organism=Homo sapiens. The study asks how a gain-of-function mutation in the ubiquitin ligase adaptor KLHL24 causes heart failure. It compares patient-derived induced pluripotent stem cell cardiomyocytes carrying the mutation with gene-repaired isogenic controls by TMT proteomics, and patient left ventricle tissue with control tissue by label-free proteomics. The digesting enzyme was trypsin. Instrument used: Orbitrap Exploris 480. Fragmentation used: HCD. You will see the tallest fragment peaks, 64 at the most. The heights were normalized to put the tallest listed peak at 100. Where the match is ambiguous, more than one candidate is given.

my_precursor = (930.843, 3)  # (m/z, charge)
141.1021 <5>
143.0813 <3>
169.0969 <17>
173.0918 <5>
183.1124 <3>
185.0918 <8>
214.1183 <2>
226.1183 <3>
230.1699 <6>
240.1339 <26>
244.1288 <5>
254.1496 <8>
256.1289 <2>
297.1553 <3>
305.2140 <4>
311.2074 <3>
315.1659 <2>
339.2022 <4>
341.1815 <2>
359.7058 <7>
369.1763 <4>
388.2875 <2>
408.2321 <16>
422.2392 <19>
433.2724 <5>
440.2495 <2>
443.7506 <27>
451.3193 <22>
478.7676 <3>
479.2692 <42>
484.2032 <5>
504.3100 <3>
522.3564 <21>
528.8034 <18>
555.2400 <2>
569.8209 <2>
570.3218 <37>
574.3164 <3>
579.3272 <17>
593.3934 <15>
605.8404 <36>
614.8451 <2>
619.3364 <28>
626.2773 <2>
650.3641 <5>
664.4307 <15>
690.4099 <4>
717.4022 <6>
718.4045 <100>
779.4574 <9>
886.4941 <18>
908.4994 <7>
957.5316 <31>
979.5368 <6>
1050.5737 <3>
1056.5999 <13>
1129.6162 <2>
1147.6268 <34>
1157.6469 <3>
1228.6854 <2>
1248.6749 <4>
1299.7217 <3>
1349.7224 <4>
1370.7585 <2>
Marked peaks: [(718.40, "b4"), (1147.63, "y9"), (957.53, "b7"), (619.34, "b3"), (240.13, "internal PAA"), (451.32, "y1"), (522.36, "y2"), (886.49, "b6"), (169.10, "internal PA"), (593.39, "y3"), (664.43, "y4"), (1056.60, "b8"), (779.46, "y5"), (908.50, "y6"), (979.54, "y7"), (244.13, "internal TAA"), (173.09, "internal TA"), (433.27, "b1"), (484.20, "internal PAAED"), (141.10, "internal PA-CO"), (339.20, "internal VPAA"), (369.18, "internal PAAE"), (1248.67, "y10"), (305.21, "cleaved tag"), (690.41, "a4"), (1349.72, "y11"), (1050.57, "y8"), (1157.65, "b9"), (1299.72, "b11"), (143.08, "internal AA"), (504.31, "b2"), (574.32, "y9++"), (226.12, "internal TAA-H2O"), (315.17, "internal TAAA"), (440.25, "internal PAAVT"), (1370.76, "b12"), (1228.69, "b10"), (214.12, "internal AAA"), (555.24, "internal PAAEDA"), (1129.62, "y9-H2O"), (341.18, "internal TPAA")]
Peptide call: (+304.21)-QADVPAAVTAAAATTPAAEDAAAK(+304.21), confident, 99%
Calculated mass: 2789.5056 Da; Explained intensity: 62%; Bond coverage: 22 of 23; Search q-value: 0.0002; From protein: Neuromodulin (GAP43, P17677); Location: 167-190; Species: Homo sapiens; Order taken from the database: P5-A6